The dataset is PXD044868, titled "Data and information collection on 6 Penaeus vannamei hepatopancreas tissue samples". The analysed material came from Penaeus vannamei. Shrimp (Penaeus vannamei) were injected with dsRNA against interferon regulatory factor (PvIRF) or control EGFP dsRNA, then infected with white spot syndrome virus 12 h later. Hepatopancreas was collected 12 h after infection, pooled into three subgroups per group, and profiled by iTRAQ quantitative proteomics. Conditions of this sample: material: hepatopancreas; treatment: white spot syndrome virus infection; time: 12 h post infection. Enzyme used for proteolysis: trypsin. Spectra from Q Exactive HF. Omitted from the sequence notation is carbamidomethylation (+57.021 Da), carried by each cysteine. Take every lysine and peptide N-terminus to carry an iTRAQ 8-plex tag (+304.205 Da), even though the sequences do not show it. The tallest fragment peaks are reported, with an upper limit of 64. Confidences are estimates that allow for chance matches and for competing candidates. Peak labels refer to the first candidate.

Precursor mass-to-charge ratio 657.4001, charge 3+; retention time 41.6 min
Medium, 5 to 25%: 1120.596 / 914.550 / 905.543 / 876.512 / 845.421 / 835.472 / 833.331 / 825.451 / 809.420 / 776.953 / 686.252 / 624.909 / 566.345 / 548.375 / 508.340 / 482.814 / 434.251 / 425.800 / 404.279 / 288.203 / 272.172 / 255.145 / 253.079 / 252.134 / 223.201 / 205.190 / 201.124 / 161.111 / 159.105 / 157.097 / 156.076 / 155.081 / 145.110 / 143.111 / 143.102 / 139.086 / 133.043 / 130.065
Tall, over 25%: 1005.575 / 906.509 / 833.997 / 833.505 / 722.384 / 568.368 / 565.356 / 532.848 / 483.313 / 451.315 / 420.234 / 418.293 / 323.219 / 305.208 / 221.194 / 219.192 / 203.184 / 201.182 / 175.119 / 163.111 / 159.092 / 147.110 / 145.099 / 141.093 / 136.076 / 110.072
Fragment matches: 175.12 y1 +R, 272.17 y2 +P, 722.38 y6, 835.47 y7 +I, 906.51 y8 +A, 1005.58 y9 +V, 1120.60 y10 +D, 776.95 y11^2 +K, 418.29 b1 +I, 425.80 b2^2 +K, 483.31 b3^2 +D, 532.85 b4^2 +V, 568.37 b5^2 +A, 624.91 b6^2 +I, 255.15 y2-NH3, 136.08 Y immonium
Sequence: IKDVAISTYVPR
Confidence: secure
Other candidates: none close
Modifications: only the fixed ones | Theoretical neutral mass: 1969.1822 Da | Precursor mass error: -1.9 ppm | Matched intensity: 31% | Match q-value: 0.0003 | Protein match: Hemocyanin (C7M84_018725, A0A3R7P7W3) | Location: 457-468 | Order taken from the database: S7-V10